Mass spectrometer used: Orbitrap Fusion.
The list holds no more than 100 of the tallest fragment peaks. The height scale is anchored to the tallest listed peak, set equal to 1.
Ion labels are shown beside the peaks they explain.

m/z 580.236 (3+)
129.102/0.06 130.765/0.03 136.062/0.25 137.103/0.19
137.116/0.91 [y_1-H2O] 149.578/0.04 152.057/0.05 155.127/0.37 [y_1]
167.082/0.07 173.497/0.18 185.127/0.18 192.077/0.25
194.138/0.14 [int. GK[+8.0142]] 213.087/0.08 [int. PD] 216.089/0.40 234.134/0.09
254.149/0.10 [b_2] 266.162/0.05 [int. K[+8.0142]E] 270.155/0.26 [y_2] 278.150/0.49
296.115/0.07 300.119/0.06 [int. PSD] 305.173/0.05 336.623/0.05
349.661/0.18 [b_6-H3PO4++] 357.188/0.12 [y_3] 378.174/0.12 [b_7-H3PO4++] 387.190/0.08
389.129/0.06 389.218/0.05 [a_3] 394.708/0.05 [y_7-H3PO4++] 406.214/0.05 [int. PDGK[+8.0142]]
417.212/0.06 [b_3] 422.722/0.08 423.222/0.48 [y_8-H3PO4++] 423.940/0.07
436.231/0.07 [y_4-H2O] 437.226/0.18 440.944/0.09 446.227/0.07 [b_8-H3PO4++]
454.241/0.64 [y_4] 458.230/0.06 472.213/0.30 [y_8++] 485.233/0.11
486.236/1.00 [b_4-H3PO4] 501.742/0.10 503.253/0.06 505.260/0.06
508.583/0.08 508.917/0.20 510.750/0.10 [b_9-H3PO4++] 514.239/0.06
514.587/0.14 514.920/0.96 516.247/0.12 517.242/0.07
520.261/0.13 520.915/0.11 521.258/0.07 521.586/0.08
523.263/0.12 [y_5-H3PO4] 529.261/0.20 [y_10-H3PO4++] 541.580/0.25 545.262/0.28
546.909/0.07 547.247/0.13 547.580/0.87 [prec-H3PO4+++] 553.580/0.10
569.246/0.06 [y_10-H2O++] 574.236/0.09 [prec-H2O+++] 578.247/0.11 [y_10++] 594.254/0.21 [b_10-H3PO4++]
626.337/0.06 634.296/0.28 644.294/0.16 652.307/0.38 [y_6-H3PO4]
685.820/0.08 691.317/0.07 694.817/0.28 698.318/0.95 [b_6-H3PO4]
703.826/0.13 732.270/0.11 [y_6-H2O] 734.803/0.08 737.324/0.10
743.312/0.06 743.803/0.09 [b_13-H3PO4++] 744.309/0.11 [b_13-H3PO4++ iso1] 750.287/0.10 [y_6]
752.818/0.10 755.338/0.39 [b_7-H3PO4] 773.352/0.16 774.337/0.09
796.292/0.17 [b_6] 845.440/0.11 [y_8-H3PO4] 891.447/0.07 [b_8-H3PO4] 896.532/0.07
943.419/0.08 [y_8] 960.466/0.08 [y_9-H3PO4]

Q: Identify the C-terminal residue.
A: Lysine (K)

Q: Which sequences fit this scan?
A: R[+10.0083]SYS[+79.9663]PDGK[+8.0142]ES[+79.9663]PSDK[+8.0142]
Confidence: high, 99%
Other candidates: n/a